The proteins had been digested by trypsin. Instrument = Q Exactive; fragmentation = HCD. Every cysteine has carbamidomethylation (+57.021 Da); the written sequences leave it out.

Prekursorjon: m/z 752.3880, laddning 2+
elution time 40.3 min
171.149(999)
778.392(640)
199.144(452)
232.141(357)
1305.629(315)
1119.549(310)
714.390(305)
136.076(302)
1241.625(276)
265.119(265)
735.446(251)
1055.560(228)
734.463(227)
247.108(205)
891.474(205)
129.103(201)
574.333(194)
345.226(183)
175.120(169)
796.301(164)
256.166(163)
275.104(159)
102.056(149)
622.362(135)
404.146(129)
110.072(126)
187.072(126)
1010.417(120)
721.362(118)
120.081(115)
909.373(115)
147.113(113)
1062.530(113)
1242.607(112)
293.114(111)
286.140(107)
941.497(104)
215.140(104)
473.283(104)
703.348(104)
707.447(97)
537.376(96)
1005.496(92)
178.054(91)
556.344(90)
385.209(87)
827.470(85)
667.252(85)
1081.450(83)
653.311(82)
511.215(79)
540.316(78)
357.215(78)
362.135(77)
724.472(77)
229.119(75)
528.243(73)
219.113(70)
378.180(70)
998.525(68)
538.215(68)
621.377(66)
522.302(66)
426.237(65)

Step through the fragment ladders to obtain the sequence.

From precursor m/z 752.3880 and charge 2+, the neutral mass comes to 1502.761 Da.

y series, C-terminal end first, starting from the mass of water plus a proton (19.018):
y1 175.120: +156.102 = R
y2 232.141: +57.021 = G
y3 345.226: +113.085 = L/I
y4 473.283: +128.057 = Q
y5 574.333: +101.050 = T
y6 721.362: +147.029 = M(+15.99)
y7 778.392: +57.030 = G
y8 891.474: +113.082 = L/I
y10 1062.530: +171.056 = a gap, perhaps G + N
y11 1119.549: +57.019 = G
y ion 1305.629: +186.080 = a gap, perhaps W, or A + D, or E + G
What is left from the last y ion to MH+: 198.14 = tentatively V + V

Start at 1.007 (a proton) and follow the b series from the N-terminus:
b2 199.144: +198.137 = tentatively V + V
b3 256.166: +57.022 = G
b4 385.209: +129.043 = E

Putting the steps together: <198.137>GEG<171.056>LGM(+15.99)TQLGR. This is not a full sequence. L stands for leucine or isoleucine, which have the same mass.

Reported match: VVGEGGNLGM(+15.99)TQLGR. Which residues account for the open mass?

The gap of 198.137 is VV, calculated 198.137.
The gap of 171.056 is GN, calculated 171.064.
The peptide's calculated mass is 1502.751 Da.

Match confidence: 99%
Explained peaks: 171.149 = a2, 778.392 = y7, 199.144 = b2, 232.141 = y2, 1305.629 = y13, 1119.549 = y11, 714.390 = y7-CH4SO, 1241.625 = y13-CH4SO, 1055.560 = y11-CH4SO, 891.474 = y8, 574.333 = y5, 345.226 = y3, 175.120 = y1, 256.166 = b3, 102.056 = E immonium, 187.072 = internal GE, 721.362 = y6, 1062.530 = y10, 286.140 = internal VGE, 473.283 = y4, 703.348 = y6-H2O, 385.209 = b4, 827.470 = y8-CH4SO, 653.311 = y13++, 357.215 = a4